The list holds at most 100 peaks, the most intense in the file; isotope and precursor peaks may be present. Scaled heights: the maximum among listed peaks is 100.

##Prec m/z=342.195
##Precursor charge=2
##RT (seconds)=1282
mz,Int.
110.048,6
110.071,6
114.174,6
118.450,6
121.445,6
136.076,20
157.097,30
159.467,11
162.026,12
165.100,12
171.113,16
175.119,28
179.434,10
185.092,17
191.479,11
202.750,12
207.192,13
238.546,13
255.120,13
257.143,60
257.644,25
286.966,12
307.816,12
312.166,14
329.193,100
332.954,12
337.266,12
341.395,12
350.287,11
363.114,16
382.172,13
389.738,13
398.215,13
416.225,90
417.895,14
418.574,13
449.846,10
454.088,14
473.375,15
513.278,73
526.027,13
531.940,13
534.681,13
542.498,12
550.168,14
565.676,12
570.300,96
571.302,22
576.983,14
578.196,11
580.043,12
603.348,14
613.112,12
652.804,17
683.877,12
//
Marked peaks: 175.119 = y1 +R | 329.193 = y3 +PG | 416.225 = y4 +S | 513.278 = y5 +P | 257.143 = y5^2 | 570.300 = y6 +G | 171.113 = b2 +LG | 312.166 = y3-NH3 | 398.215 = y4-H2O | 157.097 = internal PS-CO | 185.092 = internal PS | 257.644 = y5^2 isotope | 571.302 = y6 isotope
Proposed peptides:
1. LGPSPGR, probability 99%
Mods: none | Elemental formula: C29H50N10O9 | Calculated mass: 682.3762 Da | Intensity explained: 53% | Bonds covered: 5 of 6 | Source protein: Citrate synthase (CHLRE_12g514750v5, A8JHC9) | Stretches of unproven order: P5-G6

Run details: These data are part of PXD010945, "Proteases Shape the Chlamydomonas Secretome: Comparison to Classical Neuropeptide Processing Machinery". The material is from Chlamydomonas reinhardtii. The peptides come from proteins digested with trypsin. Acquired on Orbitrap Fusion.